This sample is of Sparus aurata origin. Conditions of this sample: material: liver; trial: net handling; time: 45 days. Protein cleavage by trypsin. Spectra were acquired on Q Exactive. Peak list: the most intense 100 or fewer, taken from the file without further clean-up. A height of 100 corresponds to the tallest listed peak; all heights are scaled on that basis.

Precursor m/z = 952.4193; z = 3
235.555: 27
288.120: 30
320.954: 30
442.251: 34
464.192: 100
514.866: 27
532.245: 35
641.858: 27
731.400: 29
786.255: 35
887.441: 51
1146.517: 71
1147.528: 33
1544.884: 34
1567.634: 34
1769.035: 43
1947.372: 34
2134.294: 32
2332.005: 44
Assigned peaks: y_3 +C(cam)ER (464.192) | y_8 (887.441) | y_11 +GDS (1146.517) | b_5 (532.245) | internal TDA (288.120) | y_11 13C (1147.528)
Top hit: ITDAMIC(cam)AGASGVSSC(cam)QGDSGGPLVC(cam)ER (0.60)